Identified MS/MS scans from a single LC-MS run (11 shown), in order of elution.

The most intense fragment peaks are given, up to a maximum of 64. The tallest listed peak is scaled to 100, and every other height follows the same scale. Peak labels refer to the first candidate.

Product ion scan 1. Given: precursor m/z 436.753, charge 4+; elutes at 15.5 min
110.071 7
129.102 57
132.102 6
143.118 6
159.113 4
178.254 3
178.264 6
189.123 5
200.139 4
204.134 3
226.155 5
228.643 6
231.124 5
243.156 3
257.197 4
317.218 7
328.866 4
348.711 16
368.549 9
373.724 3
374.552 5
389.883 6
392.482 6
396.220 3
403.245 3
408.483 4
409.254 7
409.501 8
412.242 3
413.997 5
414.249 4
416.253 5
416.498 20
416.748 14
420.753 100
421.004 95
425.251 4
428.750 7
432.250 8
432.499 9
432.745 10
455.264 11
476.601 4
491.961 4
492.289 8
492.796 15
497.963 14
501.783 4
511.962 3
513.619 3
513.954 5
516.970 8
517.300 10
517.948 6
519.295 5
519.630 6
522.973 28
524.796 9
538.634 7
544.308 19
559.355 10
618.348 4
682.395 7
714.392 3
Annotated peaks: 110.071 [imm. H] | 132.102 [y1] | 159.113 [y3++] | 189.123 [y2] | 243.156 [a2] | 317.218 [y3] | 348.711 [y6++] | 420.753 [parent-CH4SO++++] | 421.004 [parent-CH4SO++++ iso1] | 432.250 [parent-H2O++++] | 432.499 [parent-NH3++++] | 476.601 [b11+++] | 519.295 [b12+++] | 519.630 [b12+++ iso1] | 524.796 [b8++] | 559.355 [y5] | 714.392 [b11++]
Proposed peptide: RNM[+15.9949]RFAKKHNKKGL, probability 90%
PTMs: oxidation on M3
Stretches of unproven order: R1-K8, N10-K11

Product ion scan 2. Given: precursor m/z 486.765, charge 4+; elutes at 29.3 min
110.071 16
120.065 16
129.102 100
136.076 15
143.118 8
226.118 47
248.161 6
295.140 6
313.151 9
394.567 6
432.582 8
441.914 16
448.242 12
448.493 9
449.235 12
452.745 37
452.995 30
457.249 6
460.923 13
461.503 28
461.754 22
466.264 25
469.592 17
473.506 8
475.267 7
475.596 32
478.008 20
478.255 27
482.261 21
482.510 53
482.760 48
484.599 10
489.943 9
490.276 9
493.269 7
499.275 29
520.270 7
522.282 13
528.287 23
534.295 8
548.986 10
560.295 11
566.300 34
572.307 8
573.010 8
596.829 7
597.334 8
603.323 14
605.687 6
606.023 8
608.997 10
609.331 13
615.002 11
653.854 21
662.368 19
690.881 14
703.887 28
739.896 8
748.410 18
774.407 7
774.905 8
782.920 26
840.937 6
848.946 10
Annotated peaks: 120.065 [y1] | 136.076 [imm. Y] | 248.161 [y2] | 441.914 [b10+++] | 449.235 [y4] | 475.596 [b11+++] | 482.261 [parent-H2O++++] | 482.510 [parent-NH3++++] | 482.760 [parent-NH3++++ iso1] | 499.275 [b12+++] | 520.270 [y5] | 528.287 [b13+++] | 566.300 [b14+++] | 596.829 [b9-NH3++] | 597.334 [b9-NH3++ iso1] | 608.997 [b15+++] | 609.331 [b15+++ iso1] | 653.854 [b10-NH3++] | 662.368 [b10++] | 703.887 [b11-H2O++] | 739.896 [b12-NH3++] | 748.410 [b12++] | 782.920 [b13-H2O++] | 848.946 [b14++]
Proposed peptide: LTYRRRLSYNTASNKT, probability 90%
PTMs: none
Stretches of unproven order: L1-N10

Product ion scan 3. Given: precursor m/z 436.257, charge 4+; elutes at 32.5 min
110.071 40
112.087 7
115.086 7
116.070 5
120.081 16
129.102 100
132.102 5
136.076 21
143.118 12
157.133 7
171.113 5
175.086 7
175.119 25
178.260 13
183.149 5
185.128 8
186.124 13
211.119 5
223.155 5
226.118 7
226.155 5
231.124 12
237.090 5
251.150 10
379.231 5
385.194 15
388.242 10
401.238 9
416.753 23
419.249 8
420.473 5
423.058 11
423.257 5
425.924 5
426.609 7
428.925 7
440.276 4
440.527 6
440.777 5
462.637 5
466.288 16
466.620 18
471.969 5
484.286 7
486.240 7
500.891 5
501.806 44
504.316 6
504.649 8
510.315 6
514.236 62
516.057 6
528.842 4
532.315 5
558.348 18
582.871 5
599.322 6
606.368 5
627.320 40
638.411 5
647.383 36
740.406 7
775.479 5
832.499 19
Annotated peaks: 112.087 [imm. R-NH3] | 143.118 [AV-CO internal] | 157.133 [IA-CO internal] | 171.113 [AV internal] | 175.119 [y1] | 185.128 [IA internal] | 186.124 [GK internal] | 385.194 [b3] | 388.242 [y7++] | 416.753 [y8++] | 466.288 [y9++] | 486.240 [a4] | 501.806 [y10++] | 514.236 [b4] | 558.348 [y11++] | 599.322 [a5] | 627.320 [b5] | 647.383 [y6] | 740.406 [b6] | 775.479 [y7] | 832.499 [y8]
Proposed peptide: RNNELIAVGKGSSLKR, probability 99%
PTMs: none
Stretches of unproven order: R1-N3, G11-K15

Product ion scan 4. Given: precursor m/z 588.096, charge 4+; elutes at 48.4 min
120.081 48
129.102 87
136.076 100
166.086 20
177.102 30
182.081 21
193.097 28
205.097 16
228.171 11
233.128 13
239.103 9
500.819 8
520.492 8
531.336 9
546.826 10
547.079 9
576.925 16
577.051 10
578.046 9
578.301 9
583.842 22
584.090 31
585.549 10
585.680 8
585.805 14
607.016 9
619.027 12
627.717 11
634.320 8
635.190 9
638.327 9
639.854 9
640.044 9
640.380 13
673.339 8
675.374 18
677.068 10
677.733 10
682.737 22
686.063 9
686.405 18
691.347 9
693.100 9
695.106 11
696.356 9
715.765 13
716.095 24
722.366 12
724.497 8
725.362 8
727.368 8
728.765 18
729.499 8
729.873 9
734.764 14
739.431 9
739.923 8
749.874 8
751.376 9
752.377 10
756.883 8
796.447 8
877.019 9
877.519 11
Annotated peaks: 120.081 [imm. F] | 136.076 [imm. Y] | 166.086 [y1] | 177.102 [a2] | 205.097 [b2] | 500.819 [b9++] | 531.336 [b5] | 583.842 [parent-NH3++++] | 584.090 [parent-NH3++++ iso1] | 607.016 [y14+++] | 639.854 [y9++] | 640.044 [y15+++] | 640.380 [y15+++ iso1] | 675.374 [y10++] | 682.737 [y16+++] | 686.063 [b17+++] | 715.765 [y17+++] | 716.095 [y17+++ iso1] | 728.765 [b18+++] | 739.431 [y11++] | 796.447 [y12++]
Proposed peptide: GFVKVVKNKAYFKRYQVKF, probability 99%
PTMs: none
Stretches of unproven order: G1-F2, V6-K7, Y11-V17

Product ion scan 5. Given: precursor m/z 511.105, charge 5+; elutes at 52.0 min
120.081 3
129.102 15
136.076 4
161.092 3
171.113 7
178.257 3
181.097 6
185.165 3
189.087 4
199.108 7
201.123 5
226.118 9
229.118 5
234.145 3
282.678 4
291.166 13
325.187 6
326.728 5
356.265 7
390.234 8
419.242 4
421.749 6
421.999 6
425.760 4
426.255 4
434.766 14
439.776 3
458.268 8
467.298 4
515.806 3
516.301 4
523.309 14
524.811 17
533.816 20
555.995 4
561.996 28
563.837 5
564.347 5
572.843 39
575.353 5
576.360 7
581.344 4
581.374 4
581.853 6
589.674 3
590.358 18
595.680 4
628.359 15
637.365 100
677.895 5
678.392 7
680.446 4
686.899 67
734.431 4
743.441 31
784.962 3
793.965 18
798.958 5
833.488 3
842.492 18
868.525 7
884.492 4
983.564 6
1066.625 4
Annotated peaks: 129.102 [b2++] | 161.092 [ST-CO internal] | 171.113 [LG internal] | 181.097 [TP-H2O internal] | 189.087 [ST internal] | 199.108 [TP internal] | 201.123 [VE-CO internal] | 226.118 [PQ internal] | 229.118 [VE internal] | 234.145 [y2] | 282.678 [b5-NH3++] | 291.166 [y3] | 325.187 [VPQ internal] | 356.265 [b3] | 390.234 [y4] | 425.760 [b8-H2O++] | 426.255 [b8-NH3++] | 434.766 [b8++] | 458.268 [y13+++] | 523.309 [y10++] | 524.811 [b10-H2O++] | 533.816 [b10++] | 561.996 [y16+++] | 563.837 [y11-H2O++] | 564.347 [b5-NH3] | 572.843 [y11++] | 575.353 [y6] | 581.374 [b5] | 590.358 [b11++] | 595.680 [y17+++] | 628.359 [y12-H2O++] | 637.365 [y12++] | 677.895 [y13-H2O++] | 678.392 [y13-NH3++] | 680.446 [b6] | 686.899 [y13++] | 734.431 [y14-H2O++] | 743.441 [y14++] | 784.962 [y15-H2O++] | 793.965 [y15++] | 833.488 [y16-H2O++] | 842.492 [y16++] | 868.525 [b8] | 1066.625 [b10]
Proposed peptide: KKVPQVSTPTLVEVSRNLGKVGSK, probability 99%
PTMs: none
Stretches of unproven order: P4-Q5, S15-L18, G19-K20, S23-K24

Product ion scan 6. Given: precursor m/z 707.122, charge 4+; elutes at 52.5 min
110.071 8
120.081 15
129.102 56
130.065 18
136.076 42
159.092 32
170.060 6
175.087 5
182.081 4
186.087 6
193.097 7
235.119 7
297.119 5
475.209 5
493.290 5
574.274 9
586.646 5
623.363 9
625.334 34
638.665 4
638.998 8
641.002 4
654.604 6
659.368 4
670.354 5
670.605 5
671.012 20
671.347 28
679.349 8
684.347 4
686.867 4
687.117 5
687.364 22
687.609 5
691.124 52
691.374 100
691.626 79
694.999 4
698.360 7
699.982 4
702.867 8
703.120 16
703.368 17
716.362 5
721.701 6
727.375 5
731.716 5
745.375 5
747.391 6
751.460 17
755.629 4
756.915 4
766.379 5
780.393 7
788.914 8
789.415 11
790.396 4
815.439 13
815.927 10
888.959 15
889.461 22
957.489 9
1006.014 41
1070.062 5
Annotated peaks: 110.071 [imm. H] | 120.081 [imm. F] | 159.092 [imm. W] | 475.209 [b4] | 574.274 [b5] | 623.363 [b6-CH4SO] | 625.334 [y9++] | 638.665 [y14+++] | 638.998 [y14+++ iso1] | 659.368 [a6] | 671.012 [y15+++] | 671.347 [y15+++ iso1] | 687.364 [b6] | 691.124 [parent-CH4SO++++] | 691.374 [parent-CH4SO++++ iso1] | 691.626 [parent-CH4SO++++ iso2] | 702.867 [parent-NH3++++] | 703.120 [parent-NH3++++ iso1] | 703.368 [parent-NH3++++ iso2] | 751.460 [b7-CH4SO] | 780.393 [b13-NH3++] | 788.914 [b13++] | 789.415 [b13++ iso1] | 888.959 [y13++] | 889.461 [y13++ iso1] | 957.489 [y14++] | 1006.014 [y15++] | 1070.062 [y16++]
Proposed peptide: RNGM[+15.9949]VLKPHFHKDWQRRVATWF, probability 90%
PTMs: oxidation on M4
Stretches of unproven order: R1-M4, F10-D13, W14-F22

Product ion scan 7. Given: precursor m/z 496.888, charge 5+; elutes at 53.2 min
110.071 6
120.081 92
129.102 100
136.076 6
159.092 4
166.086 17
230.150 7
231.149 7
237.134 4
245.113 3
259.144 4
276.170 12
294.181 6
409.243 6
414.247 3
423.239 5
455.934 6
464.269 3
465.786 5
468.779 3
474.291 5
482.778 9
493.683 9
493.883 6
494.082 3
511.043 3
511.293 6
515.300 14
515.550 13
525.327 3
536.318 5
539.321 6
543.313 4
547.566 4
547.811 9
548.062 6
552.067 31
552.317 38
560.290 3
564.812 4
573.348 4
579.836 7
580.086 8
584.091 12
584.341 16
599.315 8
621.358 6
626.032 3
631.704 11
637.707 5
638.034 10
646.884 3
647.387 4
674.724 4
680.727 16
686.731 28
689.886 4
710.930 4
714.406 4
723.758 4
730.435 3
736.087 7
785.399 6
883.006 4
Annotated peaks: 110.071 [imm. H] | 120.081 [imm. F] | 159.092 [imm. W] | 166.086 [y1] | 259.144 [b2-NH3] | 276.170 [b2] | 294.181 [y2] | 423.239 [b3] | 543.313 [b9-NH3++] | 560.290 [b5-NH3] | 564.812 [y9++] | 599.315 [y5] | 621.358 [y10++] | 686.731 [y17+++] | 689.886 [y11++] | 785.399 [y6]
Proposed peptide: FKFPGRQKIHISKKWGFTKF, probability 90%
PTMs: none
Stretches of unproven order: F1-K2, P4-I9, S12-K14, G16-T18

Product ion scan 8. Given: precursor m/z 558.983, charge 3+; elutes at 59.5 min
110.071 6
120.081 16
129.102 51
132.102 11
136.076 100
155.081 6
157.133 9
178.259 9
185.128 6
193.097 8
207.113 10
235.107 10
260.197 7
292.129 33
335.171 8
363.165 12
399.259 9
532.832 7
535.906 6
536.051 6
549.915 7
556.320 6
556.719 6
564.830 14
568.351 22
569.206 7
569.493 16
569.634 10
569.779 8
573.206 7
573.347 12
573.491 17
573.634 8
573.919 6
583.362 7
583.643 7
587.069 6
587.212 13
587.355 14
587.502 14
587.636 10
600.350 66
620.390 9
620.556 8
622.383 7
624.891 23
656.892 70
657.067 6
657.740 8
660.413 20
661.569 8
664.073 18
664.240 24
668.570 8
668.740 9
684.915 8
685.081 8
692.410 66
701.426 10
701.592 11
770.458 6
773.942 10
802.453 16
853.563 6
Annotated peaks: 132.102 [y1] | 136.076 [imm. Y] | 155.081 [GP internal] | 157.133 [AL-CO internal] | 185.128 [AL internal] | 207.113 [YA-CO internal] | 235.107 [YA internal] | 292.129 [b3] | 335.171 [a4] | 363.165 [b4] | 399.259 [y4] | 532.832 [y10-CH4SO++] | 556.320 [y10-NH3++] | 564.830 [y10++] | 568.351 [y11-CH4SO++] | 600.350 [y11++] | 624.891 [y12-CH4SO++] | 656.892 [y12++] | 660.413 [y13-CH4SO++] | 692.410 [y13++] | 770.458 [y15-CH4SO++] | 773.942 [y14++] | 802.453 [y15++] | 853.563 [y8]
Proposed peptide: AGYALAQM[+15.9949]GRLKGPLL, probability 99%
PTMs: oxidation on M8
Stretches of unproven order: Q7-M8, G9-K12, G13-L15

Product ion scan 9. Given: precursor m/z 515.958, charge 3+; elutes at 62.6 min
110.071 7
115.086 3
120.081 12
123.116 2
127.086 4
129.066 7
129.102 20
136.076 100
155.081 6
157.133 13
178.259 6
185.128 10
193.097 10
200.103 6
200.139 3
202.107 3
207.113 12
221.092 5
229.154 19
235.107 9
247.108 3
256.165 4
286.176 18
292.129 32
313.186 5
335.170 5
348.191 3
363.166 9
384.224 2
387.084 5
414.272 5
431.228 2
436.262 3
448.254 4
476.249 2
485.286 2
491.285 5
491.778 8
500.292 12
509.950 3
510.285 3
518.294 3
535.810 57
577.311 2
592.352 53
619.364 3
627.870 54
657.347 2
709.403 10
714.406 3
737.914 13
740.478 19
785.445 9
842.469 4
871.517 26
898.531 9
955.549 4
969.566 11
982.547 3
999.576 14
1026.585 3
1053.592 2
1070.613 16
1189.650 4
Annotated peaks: 127.086 [GP-CO internal] | 129.066 [b2] | 136.076 [imm. Y] | 155.081 [GP internal] | 157.133 [AL-CO internal] | 185.128 [AL internal] | 193.097 [GY-CO internal] | 200.103 [AQ internal] | 207.113 [YA-CO internal] | 221.092 [GY internal] | 229.154 [y2] | 235.107 [YA internal] | 256.165 [ALA internal] | 286.176 [y3] | 292.129 [b3] | 313.186 [LAQ internal] | 335.170 [a4] | 348.191 [YAL internal] | 363.166 [b4] | 384.224 [ALAQ internal] | 414.272 [y4] | 436.262 [y8++] | 448.254 [a5] | 476.249 [b5] | 491.778 [y9-NH3++] | 500.292 [y9++] | 509.950 [parent-H2O+++] | 510.285 [parent-NH3+++] | 535.810 [y10++] | 592.352 [y11++] | 627.870 [y12++] | 709.403 [y13++] | 737.914 [y14++] | 740.478 [y7] | 871.517 [y8] | 982.547 [y9-NH3] | 999.576 [y9] | 1053.592 [y10-NH3] | 1070.613 [y10]
Proposed peptide: AGYALAQMGRLKGPL, probability 99%
PTMs: none
Stretches of unproven order: G9-L11, P14-L15

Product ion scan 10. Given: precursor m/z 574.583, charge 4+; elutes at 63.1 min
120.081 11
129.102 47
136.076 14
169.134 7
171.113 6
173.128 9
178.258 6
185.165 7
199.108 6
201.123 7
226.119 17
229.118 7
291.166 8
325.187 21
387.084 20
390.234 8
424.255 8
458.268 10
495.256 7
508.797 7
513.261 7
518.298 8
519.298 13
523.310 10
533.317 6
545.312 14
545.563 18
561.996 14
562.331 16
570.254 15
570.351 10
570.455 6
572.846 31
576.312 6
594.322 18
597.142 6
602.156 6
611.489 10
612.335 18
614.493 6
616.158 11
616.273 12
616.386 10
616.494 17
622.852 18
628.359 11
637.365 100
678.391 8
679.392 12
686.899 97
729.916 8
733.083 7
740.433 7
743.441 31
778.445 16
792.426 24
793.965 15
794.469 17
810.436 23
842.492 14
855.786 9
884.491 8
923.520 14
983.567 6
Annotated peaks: 129.102 [y1-H2O] | 169.134 [a2] | 171.113 [LG internal] | 199.108 [TP internal] | 201.123 [VE-CO internal] | 226.119 [PQ internal] | 229.118 [VE internal] | 291.166 [y3] | 325.187 [b3] | 390.234 [y4] | 424.255 [b4] | 458.268 [y13+++] | 523.310 [y10++] | 561.996 [y16+++] | 562.331 [y16+++ iso1] | 572.846 [y11++] | 594.322 [b6-H2O] | 612.335 [b6] | 628.359 [y12-H2O++] | 637.365 [y12++] | 678.391 [y13-NH3++] | 686.899 [y13++] | 743.441 [y14++] | 792.426 [b8-H2O] | 793.965 [y15++] | 794.469 [y15++ iso1] | 810.436 [b8] | 842.492 [y16++] | 923.520 [b9]
Proposed peptide: VPQVSTPTLVEVSRNLGKVGSK, probability 95%
PTMs: none
Stretches of unproven order: V1-Q3, S5-T6, S13-K18, G20-K22

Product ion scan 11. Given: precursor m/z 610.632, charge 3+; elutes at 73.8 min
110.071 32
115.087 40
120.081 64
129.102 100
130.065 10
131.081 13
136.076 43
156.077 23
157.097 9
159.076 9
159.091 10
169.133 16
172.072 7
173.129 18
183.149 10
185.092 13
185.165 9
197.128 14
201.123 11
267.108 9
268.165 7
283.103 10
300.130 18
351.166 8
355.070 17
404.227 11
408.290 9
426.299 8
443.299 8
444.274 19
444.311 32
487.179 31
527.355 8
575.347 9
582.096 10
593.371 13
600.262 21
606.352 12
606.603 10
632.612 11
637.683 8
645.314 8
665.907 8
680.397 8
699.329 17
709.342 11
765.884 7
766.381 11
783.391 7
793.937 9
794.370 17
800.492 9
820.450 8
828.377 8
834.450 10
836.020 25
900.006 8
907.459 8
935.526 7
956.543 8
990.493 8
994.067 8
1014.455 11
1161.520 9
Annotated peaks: 110.071 [imm. H] | 120.081 [imm. F] | 156.077 [y1] | 159.091 [imm. W] | 172.072 [b2] | 267.108 [y2-H2O] | 283.103 [b3-NH3] | 300.130 [b3] | 404.227 [GAKF internal] | 487.179 [y4] | 600.262 [y5] | 645.314 [y10++] | 699.329 [y6] | 709.342 [y12++] | 765.884 [y13++] | 766.381 [y13++ iso1] | 828.377 [y7] | 1014.455 [y8] | 1161.520 [y9]
Proposed peptide: GNQIGAKFWEVISDEH, probability 99%
PTMs: none
Stretches of unproven order: G1-N2, G5-A6, S13-E15

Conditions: The sample was obtained from Homo sapiens. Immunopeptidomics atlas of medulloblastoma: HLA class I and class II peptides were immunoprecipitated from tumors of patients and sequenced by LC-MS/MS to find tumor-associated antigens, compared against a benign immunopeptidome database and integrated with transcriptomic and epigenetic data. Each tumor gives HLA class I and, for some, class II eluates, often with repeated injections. Experimental condition: material: brain tumor tissue; clinical group: medulloblastoma; extract: HLA class II immunoprecipitation (Tü39 and L243). Digestion: none; peptides measured without protease treatment. Fragmentation by HCD; spectra measured on Orbitrap Fusion Lumos.